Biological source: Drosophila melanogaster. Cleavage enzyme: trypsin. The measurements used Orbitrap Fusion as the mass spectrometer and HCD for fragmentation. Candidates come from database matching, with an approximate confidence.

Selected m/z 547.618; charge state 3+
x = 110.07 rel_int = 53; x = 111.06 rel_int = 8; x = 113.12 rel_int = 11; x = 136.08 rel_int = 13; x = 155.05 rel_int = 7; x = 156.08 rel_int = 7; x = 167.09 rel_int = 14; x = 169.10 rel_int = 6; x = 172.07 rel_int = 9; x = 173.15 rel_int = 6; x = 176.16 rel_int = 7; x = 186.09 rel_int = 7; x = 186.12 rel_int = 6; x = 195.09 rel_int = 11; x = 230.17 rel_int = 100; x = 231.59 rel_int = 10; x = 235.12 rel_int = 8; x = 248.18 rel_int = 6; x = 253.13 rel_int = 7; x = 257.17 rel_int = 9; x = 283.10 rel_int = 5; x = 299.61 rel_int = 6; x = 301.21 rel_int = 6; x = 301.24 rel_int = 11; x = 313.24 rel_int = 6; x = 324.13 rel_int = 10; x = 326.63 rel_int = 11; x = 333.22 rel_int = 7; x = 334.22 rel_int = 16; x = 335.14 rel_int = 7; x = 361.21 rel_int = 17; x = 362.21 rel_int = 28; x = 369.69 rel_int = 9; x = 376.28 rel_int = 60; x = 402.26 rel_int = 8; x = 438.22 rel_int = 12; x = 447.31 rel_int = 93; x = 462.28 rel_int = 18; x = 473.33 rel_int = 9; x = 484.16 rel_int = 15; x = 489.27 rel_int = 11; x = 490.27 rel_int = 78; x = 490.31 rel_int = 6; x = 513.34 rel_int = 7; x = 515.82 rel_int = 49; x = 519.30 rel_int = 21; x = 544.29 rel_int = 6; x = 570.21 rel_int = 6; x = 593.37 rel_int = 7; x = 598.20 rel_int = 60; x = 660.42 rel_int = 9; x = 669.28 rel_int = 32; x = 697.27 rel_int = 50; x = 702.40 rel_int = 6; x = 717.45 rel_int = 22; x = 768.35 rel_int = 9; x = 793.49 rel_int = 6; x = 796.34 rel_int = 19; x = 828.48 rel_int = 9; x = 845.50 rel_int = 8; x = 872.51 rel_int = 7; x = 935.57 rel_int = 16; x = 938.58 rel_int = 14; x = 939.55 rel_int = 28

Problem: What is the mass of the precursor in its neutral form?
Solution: Evaluating 3 × (m/z − 1.00728) gives 1639.832 Da.

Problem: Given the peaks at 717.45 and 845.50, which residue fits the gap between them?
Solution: A gap of 128.05 fits glutamine (Q), residue mass 128.06.

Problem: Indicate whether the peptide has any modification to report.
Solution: The answer is yes: carbamidomethylation on C4 and a TMT 6/10/11-plex tag on K13.

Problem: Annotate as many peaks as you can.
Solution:
m/z 376.28: y1 +K[TMT6plex]
m/z 447.31: y2 +A
m/z 660.42: y4 +NV
m/z 717.45: y5 +G
m/z 845.50: y6 +Q
m/z 195.09: b2 +HG
m/z 324.13: b3 +E
m/z 484.16: b4 +C[Carbamidomethyl]
m/z 598.20: b5 +N
m/z 299.61: b5^2
m/z 697.27: b6 +V
m/z 796.34: b7 +V
m/z 828.48: y6-NH3
m/z 167.09: a2
m/z 570.21: a5
m/z 669.28: a6
m/z 768.35: a7
m/z 110.07: immonium H
m/z 230.17: intact tag

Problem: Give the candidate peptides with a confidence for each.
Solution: HGEC[Carbamidomethyl]NVVQGNVAK[TMT6plex], 0.99

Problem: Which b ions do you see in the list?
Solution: b2, b3, b4, b5, b6 and b7.

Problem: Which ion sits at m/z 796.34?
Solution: What appears at m/z 796.34 is b7, namely the first 7 residues (HGECNVV), charge 1+.